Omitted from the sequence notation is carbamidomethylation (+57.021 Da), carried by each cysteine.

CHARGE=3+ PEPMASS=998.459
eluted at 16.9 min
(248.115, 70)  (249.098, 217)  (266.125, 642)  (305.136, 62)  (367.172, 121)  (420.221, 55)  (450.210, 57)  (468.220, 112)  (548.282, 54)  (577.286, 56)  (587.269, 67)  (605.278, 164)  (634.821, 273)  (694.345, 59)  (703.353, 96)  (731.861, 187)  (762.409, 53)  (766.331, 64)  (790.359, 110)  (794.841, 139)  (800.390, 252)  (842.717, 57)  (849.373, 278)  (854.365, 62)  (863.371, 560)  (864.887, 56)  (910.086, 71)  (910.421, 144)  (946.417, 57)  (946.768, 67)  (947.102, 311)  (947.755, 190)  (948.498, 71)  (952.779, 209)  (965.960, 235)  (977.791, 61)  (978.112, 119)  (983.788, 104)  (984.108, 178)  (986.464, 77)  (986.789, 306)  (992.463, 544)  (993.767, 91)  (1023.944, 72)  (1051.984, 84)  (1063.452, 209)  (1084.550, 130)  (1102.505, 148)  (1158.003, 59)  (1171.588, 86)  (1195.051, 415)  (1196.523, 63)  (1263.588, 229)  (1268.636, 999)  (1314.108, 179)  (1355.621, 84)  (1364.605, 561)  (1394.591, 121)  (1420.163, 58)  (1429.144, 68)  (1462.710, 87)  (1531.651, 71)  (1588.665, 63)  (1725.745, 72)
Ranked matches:
1. HQTTHGQTGDTTEHGHPSHGQTIQTGSR (0.99)
Share of listed intensity explained: 72% | Backbone bonds with an ion: 17 of 27 | Protein: Filaggrin-2 (FLG2, Q5D862) | Location: 1919-1946 | Protein's organism: Homo sapiens | Observed mass: 2992.355 Da | Order not fixed by the main ion series: H1-Q2, G6-Q7, G9-D10, T11-E13, G20-Q21, T22-I23, T25-R28
What each peak is: 248.115 (b2-H2O); 249.098 (b2-NH3); 266.125 (b2); 367.172 (b3); 420.221 (y4); 450.210 (b4-H2O); 468.220 (b4); 548.282 (y5); 577.286 (y11-H2O++); 587.269 (b5-H2O); 605.278 (b5); 634.821 (y12++); 694.345 (y13-H2O++); 703.353 (y13++); 731.861 (y14++); 762.409 (y7); 766.331 (b14++); 790.359 (b7); 794.841 (b15++); 800.390 (y15++); 854.365 (b16-H2O++); 863.371 (b16++); 910.086 (y26+++); 910.421 (y26+++ isotope); 946.417 (b18-H2O++); 965.960 (y18++); 992.463 (precursor-H2O+++); 1023.944 (b19++); 1051.984 (y20++); 1063.452 (b10); 1084.550 (y10); 1102.505 (y21++); 1158.003 (b22-H2O++); 1171.588 (y11); 1195.051 (y23++); 1263.588 (y24++); 1268.636 (y12); 1314.108 (y25++); 1355.621 (y26-H2O++); 1394.591 (b13); 1462.710 (y14); 1531.651 (b14); 1588.665 (b15); 1725.745 (b16)

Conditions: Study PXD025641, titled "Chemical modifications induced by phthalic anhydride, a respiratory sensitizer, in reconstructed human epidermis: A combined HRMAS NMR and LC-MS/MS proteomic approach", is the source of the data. The biological material was derived from Homo sapiens. Recorded for this sample: material: reconstructed human epidermis. The enzyme used for digestion was trypsin. MS used: Q Exactive HF.